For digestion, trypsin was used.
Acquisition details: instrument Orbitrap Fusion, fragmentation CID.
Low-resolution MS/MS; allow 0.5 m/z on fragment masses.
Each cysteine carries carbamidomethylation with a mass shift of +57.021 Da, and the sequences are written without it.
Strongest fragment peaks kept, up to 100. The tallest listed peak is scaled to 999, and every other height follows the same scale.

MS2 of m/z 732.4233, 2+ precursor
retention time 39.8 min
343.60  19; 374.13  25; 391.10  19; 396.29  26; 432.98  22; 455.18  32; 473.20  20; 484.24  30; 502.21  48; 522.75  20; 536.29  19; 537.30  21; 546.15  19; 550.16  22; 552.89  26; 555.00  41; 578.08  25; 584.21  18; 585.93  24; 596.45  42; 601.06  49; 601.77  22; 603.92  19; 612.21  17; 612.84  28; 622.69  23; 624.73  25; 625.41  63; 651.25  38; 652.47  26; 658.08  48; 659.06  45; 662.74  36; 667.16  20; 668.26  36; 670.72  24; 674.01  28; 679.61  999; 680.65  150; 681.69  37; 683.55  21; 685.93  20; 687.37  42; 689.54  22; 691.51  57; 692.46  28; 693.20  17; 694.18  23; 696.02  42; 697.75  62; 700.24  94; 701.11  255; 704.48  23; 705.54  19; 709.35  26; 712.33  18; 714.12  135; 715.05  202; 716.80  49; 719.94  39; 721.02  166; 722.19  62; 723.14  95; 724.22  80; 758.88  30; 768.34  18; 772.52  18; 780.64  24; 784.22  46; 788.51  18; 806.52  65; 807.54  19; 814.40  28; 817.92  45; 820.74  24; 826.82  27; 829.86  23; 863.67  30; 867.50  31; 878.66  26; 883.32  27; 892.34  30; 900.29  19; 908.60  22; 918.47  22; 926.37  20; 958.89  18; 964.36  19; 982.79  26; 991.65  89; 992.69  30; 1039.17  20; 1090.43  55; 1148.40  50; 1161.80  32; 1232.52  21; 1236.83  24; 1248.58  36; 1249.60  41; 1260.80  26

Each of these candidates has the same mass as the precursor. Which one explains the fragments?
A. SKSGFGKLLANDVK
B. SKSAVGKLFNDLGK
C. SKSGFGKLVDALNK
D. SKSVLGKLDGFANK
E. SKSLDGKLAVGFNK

B
Matching the b and y ions to the spectrum gives 10 for A, 14 for B, 11 for C, 8 for D and 7 for E.

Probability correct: 0.99
Assigned peaks: 374.13 (b4), 455.18 (b5-H2O), 502.21 (a6), 679.61 (y13-H2O++), 723.14 (p-H2O++), 806.52 (y7), 807.54 (y7 isotope), 918.47 (b9), 991.65 (y9), 992.69 (y9 isotope), 1248.58 (y12)